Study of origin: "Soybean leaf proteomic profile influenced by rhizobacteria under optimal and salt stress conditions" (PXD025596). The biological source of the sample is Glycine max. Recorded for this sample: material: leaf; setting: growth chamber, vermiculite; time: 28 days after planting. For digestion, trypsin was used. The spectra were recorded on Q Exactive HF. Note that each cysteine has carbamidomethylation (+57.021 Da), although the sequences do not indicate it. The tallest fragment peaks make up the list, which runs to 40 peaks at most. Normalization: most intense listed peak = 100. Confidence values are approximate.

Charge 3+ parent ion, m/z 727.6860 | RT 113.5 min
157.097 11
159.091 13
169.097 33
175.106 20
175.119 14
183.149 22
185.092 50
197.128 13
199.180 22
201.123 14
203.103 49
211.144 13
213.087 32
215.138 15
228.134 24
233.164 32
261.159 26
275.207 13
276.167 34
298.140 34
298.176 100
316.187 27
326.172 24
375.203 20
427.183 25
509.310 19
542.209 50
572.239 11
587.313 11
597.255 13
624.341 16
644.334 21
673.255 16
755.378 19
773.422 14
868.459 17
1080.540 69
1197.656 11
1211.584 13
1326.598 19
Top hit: TTILPAEEDMPDIMDSFKK
Confidence: high, 99%
Runners-up: none
Modifications: none | Elemental formula: C95H153N21O33S2 | Calculated monoisotopic mass: 2180.0381 Da | Matched intensity: 72% | Bonds covered: 10 of 18 | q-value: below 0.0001 | Precursor neutral mass: 2180.036 Da | Residues whose order the peaks leave open: L4-E8, P11-D12, S16-F17
Fragment annotation:
275.207	y2
509.310	y4
624.341	y5
755.378	y6
868.459	y7
1080.540	y9
1211.584	y10
1326.598	y11
203.103	b2
316.187	b3
185.092	b2-H2O
298.176	b3-H2O
175.106	a2
169.097	internal PA
183.149	internal LP-CO
197.128	internal TI-H2O
211.144	internal LP
213.087	internal PD
215.138	internal TI
298.140	internal PAE
326.172	internal PDI
427.183	internal PAEE
542.209	internal PAEED
572.239	internal PDIMD
673.255	internal PAEEDM